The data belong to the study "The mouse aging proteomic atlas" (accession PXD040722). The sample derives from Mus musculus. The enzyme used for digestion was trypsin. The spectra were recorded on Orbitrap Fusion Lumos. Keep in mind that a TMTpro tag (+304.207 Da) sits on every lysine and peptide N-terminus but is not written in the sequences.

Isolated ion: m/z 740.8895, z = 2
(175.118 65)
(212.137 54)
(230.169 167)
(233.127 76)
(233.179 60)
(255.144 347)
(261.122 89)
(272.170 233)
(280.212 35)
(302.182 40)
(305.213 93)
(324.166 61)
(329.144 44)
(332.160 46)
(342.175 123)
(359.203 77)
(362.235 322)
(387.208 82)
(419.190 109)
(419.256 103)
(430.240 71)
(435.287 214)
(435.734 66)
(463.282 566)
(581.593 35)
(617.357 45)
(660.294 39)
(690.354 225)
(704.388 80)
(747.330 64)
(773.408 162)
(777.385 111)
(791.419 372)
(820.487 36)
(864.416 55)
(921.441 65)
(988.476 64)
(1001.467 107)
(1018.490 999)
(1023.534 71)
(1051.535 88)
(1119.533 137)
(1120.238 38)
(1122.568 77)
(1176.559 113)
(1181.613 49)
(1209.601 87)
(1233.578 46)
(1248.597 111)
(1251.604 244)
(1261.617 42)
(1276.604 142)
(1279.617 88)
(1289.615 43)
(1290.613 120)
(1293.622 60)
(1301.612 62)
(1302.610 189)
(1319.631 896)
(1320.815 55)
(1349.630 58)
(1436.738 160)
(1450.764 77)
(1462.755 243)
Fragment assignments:
y1: 175.118
y2: 272.170
y3: 359.203
y4: 430.240
y6: 690.354
y7: 777.385
y8: 864.416
y9: 921.441
y10: 1018.490
y11: 1119.533
b1: 362.235
b2: 463.282
b4: 617.357
b5: 704.388
b6: 791.419
b8: 1051.535
b9: 1122.568
b10: 1209.601
y2-NH3: 255.144
y3-NH3: 342.175
y10-NH3: 1001.467
b6-H2O: 773.408
a2: 435.287
a8: 1023.534
a10: 1181.613
int(PY-CO): 233.127
int(PY): 261.122
int(PGSS): 329.144
int(PYA): 332.160
int(SPYA): 419.190
tag ion: 305.213
Top candidate: GTPGSSPYASPR
Probability correct: 99%
Modifications: only the fixed ones; Calculated monoisotopic mass: 1479.7642 Da; Neutral mass: 1479.764 Da; Order not fixed by the main ion series: P7-Y8